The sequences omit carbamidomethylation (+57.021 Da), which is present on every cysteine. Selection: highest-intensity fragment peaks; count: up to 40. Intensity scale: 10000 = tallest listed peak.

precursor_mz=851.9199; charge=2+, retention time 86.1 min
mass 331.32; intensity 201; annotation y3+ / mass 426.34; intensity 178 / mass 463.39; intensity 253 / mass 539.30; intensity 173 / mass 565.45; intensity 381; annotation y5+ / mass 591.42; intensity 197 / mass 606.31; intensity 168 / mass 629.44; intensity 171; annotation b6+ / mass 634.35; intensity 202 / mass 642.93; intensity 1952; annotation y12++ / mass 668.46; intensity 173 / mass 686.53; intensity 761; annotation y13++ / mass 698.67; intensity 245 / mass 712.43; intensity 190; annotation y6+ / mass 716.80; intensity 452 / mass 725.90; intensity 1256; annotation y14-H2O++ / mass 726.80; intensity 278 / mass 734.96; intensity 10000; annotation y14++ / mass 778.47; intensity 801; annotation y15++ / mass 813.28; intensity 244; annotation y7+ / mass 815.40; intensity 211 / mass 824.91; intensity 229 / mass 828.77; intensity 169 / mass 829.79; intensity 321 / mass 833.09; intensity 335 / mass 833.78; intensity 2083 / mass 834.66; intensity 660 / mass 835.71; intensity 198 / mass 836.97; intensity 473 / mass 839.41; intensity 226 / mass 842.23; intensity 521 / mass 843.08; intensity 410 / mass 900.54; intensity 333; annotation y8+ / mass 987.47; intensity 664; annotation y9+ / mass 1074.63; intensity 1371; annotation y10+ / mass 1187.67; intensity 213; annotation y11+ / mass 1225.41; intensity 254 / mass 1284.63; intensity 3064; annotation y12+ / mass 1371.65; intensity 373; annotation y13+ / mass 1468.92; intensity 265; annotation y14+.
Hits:
  FSPSPISSSTFSFSPK	0.99
Molecular formula: C79H115N17O25; Error: +0.1 ppm; Explained intensity: 73%; Cleavages seen: 12 of 15; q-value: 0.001; Species: Saccharomyces cerevisiae; Neutral mass: 1701.825 Da; Order not shown by the fragments: S12-F13, S14-K16

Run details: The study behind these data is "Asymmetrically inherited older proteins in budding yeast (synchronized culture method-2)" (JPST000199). The sample under study is from Saccharomyces cerevisiae. Sample details: run type: fraction series; material: daughter cells; time: one synchronized cell cycle from virgin G1 cells; fraction: 22. Digestion was done with trypsin. Run on LTQ Orbitrap. Fragment m/z values are accurate only to about 0.5.